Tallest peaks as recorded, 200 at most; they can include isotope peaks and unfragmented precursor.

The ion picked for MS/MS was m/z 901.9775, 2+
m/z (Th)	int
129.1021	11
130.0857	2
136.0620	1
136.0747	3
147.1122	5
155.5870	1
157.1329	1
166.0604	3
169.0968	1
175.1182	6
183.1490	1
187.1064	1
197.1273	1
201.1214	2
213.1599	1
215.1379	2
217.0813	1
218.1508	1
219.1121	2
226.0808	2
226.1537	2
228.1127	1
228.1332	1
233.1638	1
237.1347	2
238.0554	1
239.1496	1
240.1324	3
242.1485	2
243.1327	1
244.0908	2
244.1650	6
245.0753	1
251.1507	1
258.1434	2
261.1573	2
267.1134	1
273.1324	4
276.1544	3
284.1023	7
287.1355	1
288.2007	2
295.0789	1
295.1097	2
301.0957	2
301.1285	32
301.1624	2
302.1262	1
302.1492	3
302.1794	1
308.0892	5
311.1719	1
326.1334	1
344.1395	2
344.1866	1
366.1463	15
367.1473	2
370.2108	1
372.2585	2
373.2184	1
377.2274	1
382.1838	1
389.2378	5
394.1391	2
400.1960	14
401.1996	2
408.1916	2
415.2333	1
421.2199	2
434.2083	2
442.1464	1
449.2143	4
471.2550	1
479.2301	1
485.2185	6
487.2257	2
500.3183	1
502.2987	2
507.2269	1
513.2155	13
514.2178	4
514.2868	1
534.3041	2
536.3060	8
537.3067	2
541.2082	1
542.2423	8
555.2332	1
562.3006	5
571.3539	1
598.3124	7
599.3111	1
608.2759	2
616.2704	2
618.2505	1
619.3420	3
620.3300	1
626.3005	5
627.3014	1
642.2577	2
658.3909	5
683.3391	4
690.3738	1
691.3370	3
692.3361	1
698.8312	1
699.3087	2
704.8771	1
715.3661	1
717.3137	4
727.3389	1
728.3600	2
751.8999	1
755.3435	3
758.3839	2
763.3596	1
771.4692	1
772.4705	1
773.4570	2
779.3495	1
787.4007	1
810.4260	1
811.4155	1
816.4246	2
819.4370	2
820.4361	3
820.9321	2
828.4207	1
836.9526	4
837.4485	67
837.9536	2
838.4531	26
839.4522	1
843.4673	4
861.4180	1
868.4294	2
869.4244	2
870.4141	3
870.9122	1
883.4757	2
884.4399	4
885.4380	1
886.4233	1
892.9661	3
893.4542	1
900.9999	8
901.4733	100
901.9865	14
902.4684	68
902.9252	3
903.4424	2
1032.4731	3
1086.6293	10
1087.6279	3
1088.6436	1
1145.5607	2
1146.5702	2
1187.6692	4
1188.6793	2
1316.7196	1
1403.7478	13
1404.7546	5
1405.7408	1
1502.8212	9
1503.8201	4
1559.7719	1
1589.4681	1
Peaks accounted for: y1 +K (147.1122); y2 +P (244.1650); y3 +K (372.2585); y4 +Q (500.3183); y5 +A (571.3539); y6 +S (658.3909); y7 +I (771.4692); y10 +PFA (1086.6293); y11 +T (1187.6692); y12 +E (1316.7196); y13 +S (1403.7478); y14 +V (1502.8212); y15++ +H (820.4361); b2 +YH (301.1285); b3 +V (400.1960); b4 +S (487.2257); b5 +E (616.2704); b6 +T (717.3137); b9 +PFA (1032.4731); b10 +I (1145.5607); b14 (1559.7719); y1-H2O (129.1021); y1-NH3 (130.0857); y2-H2O (226.1537); b3-H2O (382.1838); b6-H2O (699.3087); a2 (273.1324); precursor-H2O++ (892.9661); precursor-NH3++ (893.4542); int. SAQ (287.1355); immonium Y (136.0747); b3 iso1 (401.1996); y7 iso1 (772.4705); y15++ iso1 (820.9321); y10 iso1 (1087.6279); b10 iso1 (1146.5702); y11 iso1 (1188.6793); y13 iso1 (1404.7546); y14 iso1 (1503.8201)
ID: YHVSETPFAISAQKPK
Probability correct: 99%
Chemical formula: C83H127N21O24; Theoretical neutral mass: 1801.9363 Da; Precursor error: +2.3 ppm; Share of listed intensity explained: 24%; Backbone bonds with an ion: 13 of 15; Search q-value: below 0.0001; Protein match: NADH dehydrogenase [ubiquinone] 1 beta subcomplex subunit 6 (ndufb6, Q6PBJ6); Protein positions: 88-103; Taxon: Danio rerio; Order taken from the database: P7-A9

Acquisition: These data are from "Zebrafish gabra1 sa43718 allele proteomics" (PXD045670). The sample material stems from Danio rerio. The peptides result from digestion with trypsin. The instrument in this experiment was Q Exactive.